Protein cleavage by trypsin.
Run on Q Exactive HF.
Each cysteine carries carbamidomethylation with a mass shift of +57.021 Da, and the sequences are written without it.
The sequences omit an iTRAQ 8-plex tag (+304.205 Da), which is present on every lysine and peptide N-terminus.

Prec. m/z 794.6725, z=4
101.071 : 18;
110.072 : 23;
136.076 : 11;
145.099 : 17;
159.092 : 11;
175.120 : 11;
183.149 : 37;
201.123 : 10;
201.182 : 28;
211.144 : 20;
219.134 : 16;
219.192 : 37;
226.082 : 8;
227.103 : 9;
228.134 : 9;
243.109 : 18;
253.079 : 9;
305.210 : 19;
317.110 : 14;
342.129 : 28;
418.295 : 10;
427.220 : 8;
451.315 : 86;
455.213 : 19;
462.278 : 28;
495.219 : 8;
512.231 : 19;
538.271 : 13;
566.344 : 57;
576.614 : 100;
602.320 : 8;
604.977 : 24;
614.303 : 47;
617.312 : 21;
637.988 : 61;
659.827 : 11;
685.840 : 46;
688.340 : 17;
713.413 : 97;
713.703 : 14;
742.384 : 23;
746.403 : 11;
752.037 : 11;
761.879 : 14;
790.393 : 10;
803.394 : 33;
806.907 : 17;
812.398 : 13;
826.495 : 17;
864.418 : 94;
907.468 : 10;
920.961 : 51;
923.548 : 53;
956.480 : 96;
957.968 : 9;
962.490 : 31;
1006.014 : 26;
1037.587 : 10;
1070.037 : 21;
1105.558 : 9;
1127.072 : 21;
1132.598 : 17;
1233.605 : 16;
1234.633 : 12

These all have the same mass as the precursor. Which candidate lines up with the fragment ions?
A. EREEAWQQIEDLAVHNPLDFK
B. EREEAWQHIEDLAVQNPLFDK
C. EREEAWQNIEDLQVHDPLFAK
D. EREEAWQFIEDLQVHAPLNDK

B, sequence EREEAWQHIEDLAVQNPLFDK.

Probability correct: 99%
Labelled peaks: b11+++ at 576.614 | y3+ at 713.413 | b13++ at 956.480 | b11++ at 864.418 | y1+ at 451.315 | b13+++ at 637.988 | y2+ at 566.344 | y5+ at 923.548 | b12++ at 920.961 | b12+++ at 614.303 | b8++ at 685.840 | PL-CO internal at 183.149 | y5++ at 462.278 | b14++ at 1006.014 | b9++ at 742.384 | Imm-H at 110.072 | b15++ at 1070.037 | b16++ at 1127.072 | b7++ at 617.312 | PL internal at 211.144 | whole tag at 305.210 | QN internal at 243.109 | Imm-Q at 101.071 | y4+ at 826.495 | b10++ at 806.907 | b7+ at 1233.605 | b15+++ at 713.703 | b10+++ at 538.271 | Imm-W at 159.092 | y6+ at 1037.587 | b6+ at 1105.558 | VQ internal at 228.134 | HIED internal at 495.219